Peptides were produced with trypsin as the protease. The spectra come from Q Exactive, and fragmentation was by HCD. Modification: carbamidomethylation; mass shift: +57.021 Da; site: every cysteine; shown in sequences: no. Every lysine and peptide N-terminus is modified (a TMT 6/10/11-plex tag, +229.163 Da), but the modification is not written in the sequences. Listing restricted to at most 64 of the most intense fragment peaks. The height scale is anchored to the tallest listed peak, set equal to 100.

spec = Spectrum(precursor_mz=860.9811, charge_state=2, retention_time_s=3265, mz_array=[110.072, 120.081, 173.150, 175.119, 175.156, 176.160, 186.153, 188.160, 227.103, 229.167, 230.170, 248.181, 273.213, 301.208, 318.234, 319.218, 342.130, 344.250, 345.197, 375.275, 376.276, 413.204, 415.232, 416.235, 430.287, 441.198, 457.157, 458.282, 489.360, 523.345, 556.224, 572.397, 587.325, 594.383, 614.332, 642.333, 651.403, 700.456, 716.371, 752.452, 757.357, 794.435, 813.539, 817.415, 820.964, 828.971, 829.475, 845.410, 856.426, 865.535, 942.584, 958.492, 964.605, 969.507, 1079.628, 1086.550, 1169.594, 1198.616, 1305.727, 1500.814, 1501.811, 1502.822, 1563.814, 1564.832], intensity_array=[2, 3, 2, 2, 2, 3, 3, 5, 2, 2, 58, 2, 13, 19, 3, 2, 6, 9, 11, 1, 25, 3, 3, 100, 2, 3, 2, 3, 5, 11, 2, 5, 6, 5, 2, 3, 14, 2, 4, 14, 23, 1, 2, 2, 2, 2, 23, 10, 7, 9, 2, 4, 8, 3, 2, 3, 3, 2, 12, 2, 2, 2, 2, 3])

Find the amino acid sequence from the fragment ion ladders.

The uncharged mass of the precursor at m/z 860.9811 (2+) is 1719.948 Da.

Start at 19.018 (water plus a proton) and follow the y series from the C-terminus:
y1 376.276: +357.258 = K(+229.16)
y2 523.345: +147.069 = F
y3 594.383: +71.038 = A
y4 651.403: +57.020 = G
y5 752.452: +101.049 = T
y6 865.535: +113.083 = L/I
y7 964.605: +99.070 = V
y8 1079.628: +115.023 = D
y10 1305.727: +226.099 = tentatively E + P, order unknown
From the final y ion to the whole peptide (MH+): 415.23 = tentatively W, or A + D, or E + G, after taking off the terminal +229.16, order unknown

The b series goes from the N-terminus, and its starting value is a proton (1.007):
b1 301.208: +300.201 = A with the terminal +229.16
b2 416.235: +115.027 = D
b4 642.333: +226.098 = tentatively E + P, order unknown
b5 757.357: +115.024 = D
b6 856.426: +99.069 = V
b7 969.507: +113.081 = L/I
b(n) 1198.616: +229.109 = tentatively Q + T, order unknown
From the last b ion to the whole peptide (MH+ - H2O): 504.33 = tentatively F + K(+229.16), order unknown

The steps fix AD[gap 226.098]DVLTGAFK, where a mass stands for residues that they leave open. Leu and Ile weigh the same, so both are written L.

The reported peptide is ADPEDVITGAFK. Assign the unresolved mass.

226.098 Da is PE, whose residues add up to 226.095.
Total: 1719.945 Da calculated, 1719.948 Da from the precursor.

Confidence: very strong
Identified fragments: Imm-F at 120.08, internal PE at 227.10, whole tag at 230.17, a1+ at 273.21, b1+ at 301.21, internal DPE at 342.13, y1+ at 376.28, b2+ at 416.24, internal PEDV at 441.20, internal DPED at 457.16, y2+ at 523.35, y3+ at 594.38, a4+ at 614.33, b4+ at 642.33, y4+ at 651.40, y5+ at 752.45, b5+ at 757.36, b6+ at 856.43, y6+ at 865.54, y7+ at 964.61, b7+ at 969.51, y8+ at 1079.63, b10+ at 1198.62, y10+ at 1305.73